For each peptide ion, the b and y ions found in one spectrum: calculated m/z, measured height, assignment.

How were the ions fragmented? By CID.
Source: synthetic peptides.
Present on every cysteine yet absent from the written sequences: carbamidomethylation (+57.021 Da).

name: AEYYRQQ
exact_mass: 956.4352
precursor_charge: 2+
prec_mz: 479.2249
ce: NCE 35
mzs: [147.076, 201.087, 275.135, 297.653, 342.161, 364.150, 379.185, 406.190, 431.236, 443.706, 527.214, 594.299, 683.315, 757.363, 811.373]
intensities: [6, 39, 5, 2, 3, 22, 54, 4, 18, 10, 7, 51, 10, 100, 17]
assignment: ["y1", "b2", "y2", "y4^2+", "b5^2+", "b3", "y5^2+", "b6^2+", "y3", "y6^2+", "b4", "y4", "b5", "y5", "b6"]

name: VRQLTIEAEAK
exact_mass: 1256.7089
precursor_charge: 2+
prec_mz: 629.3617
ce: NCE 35
mzs: [218.150, 256.177, 330.682, 347.193, 356.229, 381.206, 384.235, 418.230, 420.751, 456.269, 497.319, 501.777, 520.790, 547.272, 556.309, 579.828, 598.367, 660.356, 711.451, 761.404, 840.494, 874.488, 911.531, 1002.547, 1040.573, 1111.611]
intensities: [29, 3, 4, 3, 2, 2, 3, 27, 4, 6, 7, 2, 5, 15, 4, 5, 15, 6, 18, 10, 51, 5, 17, 14, 100, 48]
assignment: ["y2", "b2", "y6^2+", "y3", "b6^2+", "y7^2+", "b3", "y4", "b7^2+", "b8^2+", "b4", "y9^2+", "b9^2+", "y5", "b10^2+", "y10^2+", "b5", "y6", "b6", "y7", "b7", "y8", "b8", "y9", "b9", "b10"]

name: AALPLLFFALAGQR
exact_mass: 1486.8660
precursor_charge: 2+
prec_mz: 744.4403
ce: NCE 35
mzs: [256.166, 303.178, 353.218, 360.199, 431.236, 466.302, 544.320, 568.335, 579.386, 615.357, 616.861, 673.403, 708.922, 726.455, 762.426, 873.523, 909.494, 944.560, 1022.578, 1057.644, 1128.682, 1135.662, 1185.703, 1232.715, 1313.762]
intensities: [1, 3, 1, 23, 19, 10, 23, 2, 17, 14, 100, 30, 3, 37, 17, 12, 25, 22, 11, 22, 23, 1, 4, 17, 3]
assignment: ["b3", "y2", "b4", "y3", "y4", "b5", "y5", "y10^2+", "b6", "y6", "y11^2+", "y12^2+", "y13^2+", "b7", "y7", "b8", "y8", "b9", "y9", "b10", "b11", "y10", "b12", "y11", "b13"]

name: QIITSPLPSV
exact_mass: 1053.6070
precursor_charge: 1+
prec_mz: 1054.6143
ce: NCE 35
mzs: [302.171, 355.234, 415.255, 456.282, 512.308, 543.314, 599.340, 640.366, 700.388, 753.451, 813.472, 850.503, 937.535]
intensities: [20, 5, 3, 3, 100, 18, 31, 10, 38, 93, 23, 4, 21]
assignment: ["y3", "b3", "y4", "b4", "y5", "b5", "y6", "b6", "y7", "b7", "y8", "b8", "b9"]